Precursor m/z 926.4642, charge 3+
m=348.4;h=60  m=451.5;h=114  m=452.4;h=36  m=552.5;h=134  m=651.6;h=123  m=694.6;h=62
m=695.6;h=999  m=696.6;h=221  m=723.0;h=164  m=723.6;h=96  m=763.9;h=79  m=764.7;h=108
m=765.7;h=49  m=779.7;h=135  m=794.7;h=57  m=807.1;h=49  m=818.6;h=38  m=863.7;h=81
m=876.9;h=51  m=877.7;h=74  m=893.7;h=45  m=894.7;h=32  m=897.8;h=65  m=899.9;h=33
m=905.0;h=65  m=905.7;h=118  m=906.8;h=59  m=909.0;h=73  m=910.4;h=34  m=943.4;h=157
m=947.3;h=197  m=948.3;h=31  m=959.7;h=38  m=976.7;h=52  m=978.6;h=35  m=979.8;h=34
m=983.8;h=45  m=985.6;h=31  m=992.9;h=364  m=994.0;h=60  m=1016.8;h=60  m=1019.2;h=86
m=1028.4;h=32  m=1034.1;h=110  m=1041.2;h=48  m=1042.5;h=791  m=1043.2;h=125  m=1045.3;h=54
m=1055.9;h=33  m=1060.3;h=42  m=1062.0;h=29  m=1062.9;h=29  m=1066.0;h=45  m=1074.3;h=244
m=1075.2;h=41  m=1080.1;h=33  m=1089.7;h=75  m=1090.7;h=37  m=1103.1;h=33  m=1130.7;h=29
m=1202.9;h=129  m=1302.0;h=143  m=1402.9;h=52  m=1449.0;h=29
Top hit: NYPLNSESDNVTNYIC[+57.0215]VVPFK[+304.2071]
P(correct): 60%
Fragment ions: 348.4 -> y3^2, 451.5 -> y1, 452.4 -> y1 isotope, 695.6 -> y3, 696.6 -> y3 isotope, 794.7 -> y4, 818.6 -> b7, 893.7 -> y5, 894.7 -> y5 isotope, 905.7 -> b8, 906.8 -> b8 isotope, 943.4 -> b16^2, 992.9 -> b17^2, 1042.5 -> b18^2, 1045.3 -> y15^2

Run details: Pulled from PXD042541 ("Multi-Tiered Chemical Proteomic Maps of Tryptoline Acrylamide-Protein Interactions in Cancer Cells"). Sample source (organism): Homo sapiens. Conditions of this sample: strain: Ramos; material: cells. The proteins had been digested by trypsin. Fragmentation: CID. Fragment masses are of low resolution, good to about 0.5 m/z.